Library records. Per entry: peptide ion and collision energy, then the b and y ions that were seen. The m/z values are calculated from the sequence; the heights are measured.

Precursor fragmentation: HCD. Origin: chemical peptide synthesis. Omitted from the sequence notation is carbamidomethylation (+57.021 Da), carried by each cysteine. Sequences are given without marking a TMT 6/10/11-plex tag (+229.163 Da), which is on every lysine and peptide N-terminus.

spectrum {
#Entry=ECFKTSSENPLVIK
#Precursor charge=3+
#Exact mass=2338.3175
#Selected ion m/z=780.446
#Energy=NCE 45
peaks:
• 359.213   35% = b1
• 376.276   100% = y1
• 489.360   75% = y2
• 512.289   12% = b4++
• 519.243   30% = b2
• 562.812   7% = b5++
• 588.428   35% = y3
• 606.328   12% = b6++
• 649.844   13% = b7++
• 666.312   18% = b3
• 701.512   6% = y4
• 714.366   27% = b8++
• 771.387   66% = b9++
• 798.565   21% = y5
• 819.914   14% = b10++
• 876.456   6% = b11++
• 1023.570   10% = b4
• 1211.649   3% = b6
• 1427.724   4% = b8
• 1541.767   4% = b9
}

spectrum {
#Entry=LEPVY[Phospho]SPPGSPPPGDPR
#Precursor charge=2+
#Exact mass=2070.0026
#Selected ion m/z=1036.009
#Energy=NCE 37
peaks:
• 175.119   11% = y1
• 272.172   100% = y2
• 343.254   10% = b1
• 472.297   23% = b2
• 569.350   2% = b3
• 638.326   1% = y6
• 668.418   4% = b4
• 735.378   5% = y7
• 911.448   2% = b5
• 998.480   3% = b6
• 1073.537   1% = y11
}

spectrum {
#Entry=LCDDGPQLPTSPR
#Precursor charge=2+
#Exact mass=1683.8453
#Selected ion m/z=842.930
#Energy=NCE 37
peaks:
• 175.119   8% = y1
• 272.172   16% = y2
• 343.254   25% = b1
• 359.204   7% = y3
• 460.251   2% = y4
• 503.285   10% = b2
• 557.304   29% = y5
• 618.312   32% = b3
• 670.388   8% = y6
• 733.339   63% = b4
• 790.360   29% = b5
• 798.447   1% = y7
• 887.413   3% = b6
• 895.500   9% = y8
• 952.521   100% = y9
• 1015.472   34% = b7
• 1067.548   25% = y10
• 1128.556   18% = b8
• 1182.575   5% = y11
• 1326.656   2% = b10
• 1342.606   13% = y12
}

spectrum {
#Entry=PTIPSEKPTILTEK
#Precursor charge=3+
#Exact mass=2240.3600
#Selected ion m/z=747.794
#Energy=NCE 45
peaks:
• 327.223   3% = b1
• 376.276   52% = y1
• 428.271   100% = b2
• 505.318   19% = y2
• 541.355   48% = b3
• 606.366   44% = y3
• 638.407   2% = b4
• 694.450   3% = y8++
• 705.424   8% = b9++
• 719.450   30% = y4
• 725.440   4% = b5
• 761.966   3% = b10++
• 802.487   3% = y10++
• 832.534   10% = y5
• 851.014   7% = y11++
• 854.482   11% = b6
• 933.582   6% = y6
• 1030.635   37% = y7
}

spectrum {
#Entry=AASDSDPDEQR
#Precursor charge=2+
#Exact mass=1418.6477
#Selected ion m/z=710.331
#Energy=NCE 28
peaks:
• 175.119   29% = y1
• 301.207   7% = b1
• 303.178   14% = y2
• 372.244   5% = b2
• 432.220   20% = y3
• 459.276   2% = b3
• 574.303   18% = b4
• 644.300   100% = y5
• 661.335   4% = b5
• 776.362   95% = b6
• 846.359   10% = y7
• 988.442   14% = b8
• 1048.418   2% = y9
• 1117.485   9% = b9
• 1119.455   4% = y10
• 1245.543   8% = b10
}

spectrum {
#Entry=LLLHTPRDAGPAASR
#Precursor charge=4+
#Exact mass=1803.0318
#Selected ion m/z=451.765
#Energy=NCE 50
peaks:
• 175.119   31% = y1
• 262.151   6% = y2
• 315.172   2% = y7++
• 333.188   11% = y3
• 343.254   100% = b1
• 353.744   1% = b4++
• 404.225   18% = y4
• 456.338   63% = b2
• 499.262   3% = y10++
• 501.278   6% = y5
• 558.299   7% = y6
• 569.422   22% = b3
• 588.359   1% = b8++
• 629.337   13% = y7
• 706.481   2% = b4
• 744.363   7% = y8
}